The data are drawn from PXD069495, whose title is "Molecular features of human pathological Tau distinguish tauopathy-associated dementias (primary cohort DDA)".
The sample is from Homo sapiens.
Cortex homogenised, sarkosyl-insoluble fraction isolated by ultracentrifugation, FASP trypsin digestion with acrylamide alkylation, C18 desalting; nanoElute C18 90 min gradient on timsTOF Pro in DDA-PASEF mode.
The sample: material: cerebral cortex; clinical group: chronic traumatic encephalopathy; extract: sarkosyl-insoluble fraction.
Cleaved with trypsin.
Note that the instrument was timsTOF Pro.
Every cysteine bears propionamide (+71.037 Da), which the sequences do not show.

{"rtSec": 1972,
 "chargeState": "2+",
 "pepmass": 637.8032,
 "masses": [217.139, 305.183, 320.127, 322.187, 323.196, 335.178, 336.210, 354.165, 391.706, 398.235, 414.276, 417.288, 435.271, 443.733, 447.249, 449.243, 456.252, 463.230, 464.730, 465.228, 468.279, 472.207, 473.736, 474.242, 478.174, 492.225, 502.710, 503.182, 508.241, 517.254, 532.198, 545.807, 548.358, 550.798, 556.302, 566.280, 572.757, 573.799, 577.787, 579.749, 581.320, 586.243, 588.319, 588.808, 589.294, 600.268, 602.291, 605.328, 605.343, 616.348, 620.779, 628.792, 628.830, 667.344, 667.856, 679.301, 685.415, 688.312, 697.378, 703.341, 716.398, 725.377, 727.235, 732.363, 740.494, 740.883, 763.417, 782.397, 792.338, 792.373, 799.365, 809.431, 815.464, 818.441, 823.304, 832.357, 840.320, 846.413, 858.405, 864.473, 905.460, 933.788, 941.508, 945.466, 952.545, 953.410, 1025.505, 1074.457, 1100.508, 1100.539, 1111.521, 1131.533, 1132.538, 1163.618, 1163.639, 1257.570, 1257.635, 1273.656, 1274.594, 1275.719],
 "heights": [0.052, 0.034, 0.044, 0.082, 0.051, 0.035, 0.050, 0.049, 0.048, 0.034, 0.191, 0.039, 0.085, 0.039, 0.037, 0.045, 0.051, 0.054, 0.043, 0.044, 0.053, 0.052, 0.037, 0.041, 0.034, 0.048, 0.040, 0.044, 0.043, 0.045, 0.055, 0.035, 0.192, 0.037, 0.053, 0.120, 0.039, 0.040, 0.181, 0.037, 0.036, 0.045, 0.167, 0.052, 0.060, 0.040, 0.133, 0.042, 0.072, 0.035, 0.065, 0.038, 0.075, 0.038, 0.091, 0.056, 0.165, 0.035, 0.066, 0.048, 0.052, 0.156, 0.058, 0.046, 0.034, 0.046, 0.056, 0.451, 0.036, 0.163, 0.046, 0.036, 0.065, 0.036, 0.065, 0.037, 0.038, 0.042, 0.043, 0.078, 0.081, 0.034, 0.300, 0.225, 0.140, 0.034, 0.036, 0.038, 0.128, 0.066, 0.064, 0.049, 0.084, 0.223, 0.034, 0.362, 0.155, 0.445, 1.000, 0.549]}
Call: CGDNEHLIFR
Chance of being right: 0.90
Next best: none in contention
Mods: only the fixed ones | Monoisotopic mass: 1273.5874 Da | Precursor error: +3.5 ppm | Explained intensity: 20% | Backbone bonds with an ion: 5 of 9 | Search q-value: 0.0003 | Source protein: Disabled homolog 2-interacting protein (DAB2IP, Q5VWQ8) | Residues: 404-413 | Measured neutral mass: 1273.592 Da
Fragment annotation: 322.187 is y(2), 435.271 is y(3), 548.358 is y(4), 685.415 is y(5), 1100.539 is y(9), 727.235 is b(6), 840.320 is b(7), 953.410 is b(8), 1025.505 is y(8)-H2O, 823.304 is b(7)-NH3, 628.792 is precursor-H2O^2, 1274.594 is precursor